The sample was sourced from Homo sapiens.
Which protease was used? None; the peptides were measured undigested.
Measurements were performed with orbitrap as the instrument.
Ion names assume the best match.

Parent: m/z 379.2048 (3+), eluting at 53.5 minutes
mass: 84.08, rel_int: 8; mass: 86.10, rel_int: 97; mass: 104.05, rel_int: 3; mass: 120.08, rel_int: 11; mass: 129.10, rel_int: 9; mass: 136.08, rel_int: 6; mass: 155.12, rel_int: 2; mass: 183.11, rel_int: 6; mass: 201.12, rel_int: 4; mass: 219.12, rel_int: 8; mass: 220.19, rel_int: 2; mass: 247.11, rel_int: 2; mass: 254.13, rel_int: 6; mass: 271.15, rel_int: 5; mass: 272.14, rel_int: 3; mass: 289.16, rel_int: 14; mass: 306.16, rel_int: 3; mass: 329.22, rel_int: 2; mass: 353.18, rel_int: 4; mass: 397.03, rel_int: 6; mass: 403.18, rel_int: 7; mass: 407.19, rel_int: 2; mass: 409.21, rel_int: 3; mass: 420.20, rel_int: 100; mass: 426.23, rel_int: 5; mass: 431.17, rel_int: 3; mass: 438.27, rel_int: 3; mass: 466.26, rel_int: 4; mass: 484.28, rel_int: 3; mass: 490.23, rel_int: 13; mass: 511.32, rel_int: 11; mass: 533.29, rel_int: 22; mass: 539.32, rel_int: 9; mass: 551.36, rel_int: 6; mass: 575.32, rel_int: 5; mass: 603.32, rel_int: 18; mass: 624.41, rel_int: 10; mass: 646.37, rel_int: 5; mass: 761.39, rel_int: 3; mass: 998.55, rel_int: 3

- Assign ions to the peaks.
  306.16	y2
420.20	y3
533.29	y4
646.37	y5
761.39	y6
247.11	b2
490.23	b4
603.32	b5
403.18	y3-NH3
183.11	b2-CH4SO
426.23	b4-CH4SO
539.32	b5-CH4SO
219.12	a2
575.32	a5
271.15	int. NR
84.08	imm. K-NH3
86.10	imm. L/I
104.05	imm. M

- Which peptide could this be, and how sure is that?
  M(+15.99)VKDLINRM (prob. 0.99)

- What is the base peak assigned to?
  The peak at m/z 420.20 is the ion y3, which here means the last 3 residues (NRM), charge 1+.